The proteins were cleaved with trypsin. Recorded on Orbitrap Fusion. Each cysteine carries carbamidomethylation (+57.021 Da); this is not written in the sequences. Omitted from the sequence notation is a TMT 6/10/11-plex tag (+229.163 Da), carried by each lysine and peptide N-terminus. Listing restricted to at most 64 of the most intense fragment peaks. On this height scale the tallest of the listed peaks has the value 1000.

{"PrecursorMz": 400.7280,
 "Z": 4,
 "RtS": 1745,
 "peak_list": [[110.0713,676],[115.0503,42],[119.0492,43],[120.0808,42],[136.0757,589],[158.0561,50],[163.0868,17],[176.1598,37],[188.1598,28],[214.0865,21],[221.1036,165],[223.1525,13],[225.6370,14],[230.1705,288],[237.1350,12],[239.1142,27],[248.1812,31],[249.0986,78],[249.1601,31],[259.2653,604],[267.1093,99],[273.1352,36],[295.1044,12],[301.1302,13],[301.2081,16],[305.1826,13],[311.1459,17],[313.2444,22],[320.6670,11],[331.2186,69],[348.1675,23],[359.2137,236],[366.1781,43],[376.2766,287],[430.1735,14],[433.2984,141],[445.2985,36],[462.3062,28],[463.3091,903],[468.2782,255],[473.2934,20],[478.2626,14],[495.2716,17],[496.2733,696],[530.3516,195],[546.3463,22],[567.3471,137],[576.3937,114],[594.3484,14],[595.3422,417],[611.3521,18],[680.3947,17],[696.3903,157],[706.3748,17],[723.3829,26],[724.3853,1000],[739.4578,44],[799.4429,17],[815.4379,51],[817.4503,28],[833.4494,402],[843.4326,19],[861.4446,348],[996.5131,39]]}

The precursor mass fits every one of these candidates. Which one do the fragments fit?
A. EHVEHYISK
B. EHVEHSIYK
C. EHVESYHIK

EHVEHYISK, listed as A. Matched b and y ions by option: 9 for A, 7 for B and 5 for C.

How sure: confident
Fragment matches:
mz,ion
110.07,immonium H
136.08,immonium Y
223.15,y(2)-H2O++
230.17,tag ion
237.14,HV internal
239.11,EH-CO internal
249.10,EH-H2O internal
267.11,EH internal
273.14,HY-CO internal
301.13,HY internal
331.22,a(1)
348.17,HVE-H2O internal
359.21,b(1)
366.18,HVE internal
376.28,y(1)
430.17,EHY internal
445.30,y(2)-H2O
463.31,y(2)
468.28,a(2)
478.26,b(2)-H2O
496.27,b(2)
567.35,a(3)
576.39,y(3)
595.34,b(3)
696.39,a(4)
706.37,b(4)-H2O
724.39,b(4)
739.46,y(4)
833.45,a(5)
843.43,b(5)-H2O
861.44,b(5)